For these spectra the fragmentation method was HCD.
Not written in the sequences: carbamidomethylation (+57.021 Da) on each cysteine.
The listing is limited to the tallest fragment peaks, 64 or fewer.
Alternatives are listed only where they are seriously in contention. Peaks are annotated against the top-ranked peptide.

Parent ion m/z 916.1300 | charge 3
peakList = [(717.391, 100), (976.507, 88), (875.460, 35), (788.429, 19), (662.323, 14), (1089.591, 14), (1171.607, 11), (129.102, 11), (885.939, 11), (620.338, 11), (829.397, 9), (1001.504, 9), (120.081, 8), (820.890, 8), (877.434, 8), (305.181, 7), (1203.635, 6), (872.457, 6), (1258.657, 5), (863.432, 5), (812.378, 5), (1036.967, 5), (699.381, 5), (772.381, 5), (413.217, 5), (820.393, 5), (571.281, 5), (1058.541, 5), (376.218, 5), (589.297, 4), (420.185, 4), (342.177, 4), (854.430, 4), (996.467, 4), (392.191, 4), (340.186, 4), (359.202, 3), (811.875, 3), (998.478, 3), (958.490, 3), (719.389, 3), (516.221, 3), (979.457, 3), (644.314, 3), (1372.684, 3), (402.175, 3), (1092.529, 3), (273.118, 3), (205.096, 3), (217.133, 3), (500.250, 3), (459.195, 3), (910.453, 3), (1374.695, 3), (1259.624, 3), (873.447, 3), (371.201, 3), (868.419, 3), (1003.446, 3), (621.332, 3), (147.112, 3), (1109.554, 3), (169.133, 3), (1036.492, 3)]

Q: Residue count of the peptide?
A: A total of 29 residues.

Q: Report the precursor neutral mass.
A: 2745.368 Da = 3 × (m/z − 1.00728).

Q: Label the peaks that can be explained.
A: 120.081 is F immonium, 129.102 is y1-H2O, 147.112 is y1, 205.096 is b2, 273.118 is int. GSGA, 305.181 is y3, 340.186 is int. PLE, 342.177 is int. NNI, 359.202 is y7^2+, 376.218 is y4, 392.191 is a5, 402.175 is b5-H2O, 413.217 is int. APPF, 420.185 is b5, 459.195 is b6-H2O, 500.250 is int. PPFAS, 516.221 is b7-H2O, 620.338 is y6, 644.314 is b8-H2O, 662.323 is b8, 699.381 is y7-H2O, 717.391 is y7, 772.381 is b17^2+, 788.429 is y8, 820.393 is b18-H2O^2+, 820.890 is b18-NH3^2+, 829.397 is b18^2+, 872.457 is b10, 873.447 is y18^2+, 875.460 is y9, 877.434 is b19-NH3^2+, 885.939 is b19^2+, 910.453 is precursor-NH3^3+, 958.490 is y10-H2O, 976.507 is y10, 1001.504 is b11, 1089.591 is y11, 1171.607 is b13, 1203.635 is y12, 1372.684 is b15, 1374.695 is y14

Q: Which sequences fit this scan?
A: FGSGAGGKPLEGLSNGNNITSAPPFASAK
Reliability: 99%